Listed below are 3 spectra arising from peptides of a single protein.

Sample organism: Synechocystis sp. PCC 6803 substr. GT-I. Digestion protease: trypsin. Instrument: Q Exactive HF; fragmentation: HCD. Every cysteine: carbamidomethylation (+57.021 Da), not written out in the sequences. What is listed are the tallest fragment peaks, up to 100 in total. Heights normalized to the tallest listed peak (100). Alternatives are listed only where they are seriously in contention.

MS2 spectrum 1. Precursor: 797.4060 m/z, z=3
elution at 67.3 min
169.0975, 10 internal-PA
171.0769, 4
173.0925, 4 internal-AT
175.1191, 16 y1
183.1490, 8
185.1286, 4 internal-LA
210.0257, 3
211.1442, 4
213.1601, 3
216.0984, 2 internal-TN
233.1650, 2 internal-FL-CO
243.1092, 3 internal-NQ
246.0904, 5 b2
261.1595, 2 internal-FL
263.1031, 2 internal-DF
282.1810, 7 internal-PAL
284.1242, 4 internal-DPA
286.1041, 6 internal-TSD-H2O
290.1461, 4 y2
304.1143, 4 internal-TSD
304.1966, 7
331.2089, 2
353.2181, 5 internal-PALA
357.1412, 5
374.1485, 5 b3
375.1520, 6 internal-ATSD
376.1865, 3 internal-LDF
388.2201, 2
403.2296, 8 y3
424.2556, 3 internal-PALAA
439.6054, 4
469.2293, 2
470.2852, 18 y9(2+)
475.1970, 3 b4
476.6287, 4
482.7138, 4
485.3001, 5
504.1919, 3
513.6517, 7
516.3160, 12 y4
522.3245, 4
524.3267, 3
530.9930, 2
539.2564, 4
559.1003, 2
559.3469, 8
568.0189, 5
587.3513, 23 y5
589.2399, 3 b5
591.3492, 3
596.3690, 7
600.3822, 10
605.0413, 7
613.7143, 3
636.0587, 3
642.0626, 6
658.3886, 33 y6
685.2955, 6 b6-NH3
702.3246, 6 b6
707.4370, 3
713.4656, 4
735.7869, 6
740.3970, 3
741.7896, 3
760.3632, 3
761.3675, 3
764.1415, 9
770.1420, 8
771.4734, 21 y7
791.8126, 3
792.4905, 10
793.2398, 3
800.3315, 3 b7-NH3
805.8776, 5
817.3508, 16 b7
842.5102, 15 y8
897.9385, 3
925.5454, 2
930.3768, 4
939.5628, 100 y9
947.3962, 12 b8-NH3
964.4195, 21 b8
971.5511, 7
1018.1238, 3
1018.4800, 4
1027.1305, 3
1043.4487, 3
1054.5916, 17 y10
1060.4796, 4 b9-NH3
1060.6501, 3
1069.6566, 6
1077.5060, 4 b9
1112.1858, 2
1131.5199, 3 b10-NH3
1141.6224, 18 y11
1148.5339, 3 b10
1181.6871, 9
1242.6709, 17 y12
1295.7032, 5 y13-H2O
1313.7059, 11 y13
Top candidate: MNQTNLDFLATSDPALAAIIDR
ID confidence: 0.99

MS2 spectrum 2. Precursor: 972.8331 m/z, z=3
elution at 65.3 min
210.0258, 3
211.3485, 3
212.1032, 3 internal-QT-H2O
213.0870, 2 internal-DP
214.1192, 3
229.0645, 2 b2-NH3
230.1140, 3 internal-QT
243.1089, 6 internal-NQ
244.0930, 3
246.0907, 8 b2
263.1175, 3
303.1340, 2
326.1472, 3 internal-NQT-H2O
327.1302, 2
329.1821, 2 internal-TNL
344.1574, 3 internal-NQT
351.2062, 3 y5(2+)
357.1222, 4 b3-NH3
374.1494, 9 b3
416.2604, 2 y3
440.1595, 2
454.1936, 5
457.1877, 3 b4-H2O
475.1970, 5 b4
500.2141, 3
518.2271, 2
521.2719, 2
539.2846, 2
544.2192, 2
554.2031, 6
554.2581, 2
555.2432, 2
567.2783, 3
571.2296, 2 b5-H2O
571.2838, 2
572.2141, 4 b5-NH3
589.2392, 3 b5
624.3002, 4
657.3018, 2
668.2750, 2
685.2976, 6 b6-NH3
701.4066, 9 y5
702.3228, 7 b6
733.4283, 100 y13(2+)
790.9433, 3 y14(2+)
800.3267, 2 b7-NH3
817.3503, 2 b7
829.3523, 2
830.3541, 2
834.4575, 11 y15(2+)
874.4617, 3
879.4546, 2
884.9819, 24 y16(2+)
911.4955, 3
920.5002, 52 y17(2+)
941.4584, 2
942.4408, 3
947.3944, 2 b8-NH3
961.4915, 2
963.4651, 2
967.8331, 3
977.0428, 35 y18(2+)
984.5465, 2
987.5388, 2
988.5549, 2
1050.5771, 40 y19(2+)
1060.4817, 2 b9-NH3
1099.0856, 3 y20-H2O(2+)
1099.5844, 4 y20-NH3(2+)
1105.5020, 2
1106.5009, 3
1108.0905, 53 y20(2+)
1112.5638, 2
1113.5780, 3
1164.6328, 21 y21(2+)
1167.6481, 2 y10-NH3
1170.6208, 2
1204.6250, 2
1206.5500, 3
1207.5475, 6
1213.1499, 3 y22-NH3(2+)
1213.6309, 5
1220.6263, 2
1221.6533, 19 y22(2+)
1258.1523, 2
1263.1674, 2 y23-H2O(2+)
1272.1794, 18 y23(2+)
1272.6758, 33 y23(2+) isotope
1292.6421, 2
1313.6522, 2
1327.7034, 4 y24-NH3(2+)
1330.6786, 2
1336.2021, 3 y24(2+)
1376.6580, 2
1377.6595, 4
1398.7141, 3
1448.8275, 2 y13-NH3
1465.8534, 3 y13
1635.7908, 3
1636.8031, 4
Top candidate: MNQTNLDFLATSDPALAAIIDRELQR
ID confidence: 0.99

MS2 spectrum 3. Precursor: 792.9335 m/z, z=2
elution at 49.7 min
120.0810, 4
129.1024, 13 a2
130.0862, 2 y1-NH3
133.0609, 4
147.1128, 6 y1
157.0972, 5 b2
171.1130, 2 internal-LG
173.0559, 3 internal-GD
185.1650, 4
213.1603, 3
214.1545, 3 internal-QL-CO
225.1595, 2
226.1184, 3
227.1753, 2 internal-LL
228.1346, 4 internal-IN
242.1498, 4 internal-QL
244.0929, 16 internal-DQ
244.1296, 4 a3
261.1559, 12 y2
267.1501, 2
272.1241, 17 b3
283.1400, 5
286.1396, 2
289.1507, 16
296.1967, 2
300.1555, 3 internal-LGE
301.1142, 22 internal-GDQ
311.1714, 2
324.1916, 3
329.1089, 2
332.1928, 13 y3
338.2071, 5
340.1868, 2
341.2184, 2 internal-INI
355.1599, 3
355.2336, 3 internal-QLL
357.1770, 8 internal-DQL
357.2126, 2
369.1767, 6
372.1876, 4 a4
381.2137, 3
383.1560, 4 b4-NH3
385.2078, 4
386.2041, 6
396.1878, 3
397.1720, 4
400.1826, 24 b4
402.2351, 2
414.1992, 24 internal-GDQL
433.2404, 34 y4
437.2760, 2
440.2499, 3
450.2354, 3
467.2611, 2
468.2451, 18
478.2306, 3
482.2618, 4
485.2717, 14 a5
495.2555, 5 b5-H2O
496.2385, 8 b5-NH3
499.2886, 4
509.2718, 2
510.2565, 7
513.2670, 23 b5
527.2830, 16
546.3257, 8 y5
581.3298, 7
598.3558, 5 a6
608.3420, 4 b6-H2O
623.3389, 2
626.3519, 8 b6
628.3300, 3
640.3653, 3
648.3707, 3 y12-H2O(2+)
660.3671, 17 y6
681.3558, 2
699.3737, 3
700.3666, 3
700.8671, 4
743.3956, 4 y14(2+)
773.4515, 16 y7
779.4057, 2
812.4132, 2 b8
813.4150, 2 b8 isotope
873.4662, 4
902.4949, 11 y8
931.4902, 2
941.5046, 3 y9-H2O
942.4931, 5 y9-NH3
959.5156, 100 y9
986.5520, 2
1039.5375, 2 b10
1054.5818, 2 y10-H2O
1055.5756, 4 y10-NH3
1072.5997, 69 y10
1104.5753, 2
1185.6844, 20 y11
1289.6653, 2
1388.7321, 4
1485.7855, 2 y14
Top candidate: VGDQLLGEINITANK
ID confidence: 0.99

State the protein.
Serine hydroxymethyltransferase (glyA, P77962).

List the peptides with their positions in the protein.
MNQTNLDFLATSDPALAAIIDR (1-22), MNQTNLDFLATSDPALAAIIDRELQR (1-26), VGDQLLGEINITANK (332-346).

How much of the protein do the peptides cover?
The peptides include 41 of the 427 residues of the protein (10%).